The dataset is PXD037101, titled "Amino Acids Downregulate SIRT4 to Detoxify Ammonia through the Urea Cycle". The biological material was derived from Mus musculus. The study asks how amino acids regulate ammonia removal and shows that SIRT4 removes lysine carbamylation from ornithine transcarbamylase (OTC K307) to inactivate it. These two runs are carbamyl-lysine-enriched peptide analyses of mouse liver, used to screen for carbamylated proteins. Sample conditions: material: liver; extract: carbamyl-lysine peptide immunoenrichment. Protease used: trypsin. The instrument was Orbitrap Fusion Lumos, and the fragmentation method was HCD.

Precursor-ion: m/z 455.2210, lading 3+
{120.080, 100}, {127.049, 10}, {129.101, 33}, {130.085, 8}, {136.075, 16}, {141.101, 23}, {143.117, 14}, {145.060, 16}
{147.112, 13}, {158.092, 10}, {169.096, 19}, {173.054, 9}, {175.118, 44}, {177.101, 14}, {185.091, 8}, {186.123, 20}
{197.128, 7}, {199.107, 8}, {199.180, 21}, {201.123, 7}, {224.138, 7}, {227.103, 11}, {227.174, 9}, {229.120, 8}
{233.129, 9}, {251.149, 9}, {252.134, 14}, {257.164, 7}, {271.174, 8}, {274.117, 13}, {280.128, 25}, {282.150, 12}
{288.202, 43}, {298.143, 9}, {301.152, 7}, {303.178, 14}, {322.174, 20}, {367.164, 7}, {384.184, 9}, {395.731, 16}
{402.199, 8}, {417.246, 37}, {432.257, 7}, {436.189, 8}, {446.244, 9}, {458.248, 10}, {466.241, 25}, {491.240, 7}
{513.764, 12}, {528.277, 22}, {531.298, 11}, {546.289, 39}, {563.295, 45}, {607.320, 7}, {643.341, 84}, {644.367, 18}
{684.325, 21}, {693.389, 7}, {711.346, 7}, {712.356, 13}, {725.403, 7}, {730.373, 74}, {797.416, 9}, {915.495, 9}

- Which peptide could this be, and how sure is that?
  DGFEK(+57.02)SPEELR
Match probability: 90%

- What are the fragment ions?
  175.118: y1, 288.202: y2, 417.246: y3, 546.289: y4, 643.341: y5, 322.174: y5^2, 730.373: y6, 915.495: y7, 458.248: y7^2, 173.054: b2, 158.092: y1-NH3, 271.174: y2-NH3, 528.277: y4-H2O, 712.356: y6-H2O, 513.764: y8-H2O^2, 145.060: a2, 185.091: internal-SP, 199.107: internal-PE-CO, 227.103: internal-PE, 384.184: internal-EK(+57.02)S-H2O, 402.199: internal-EK(+57.02)S, 120.080: F immonium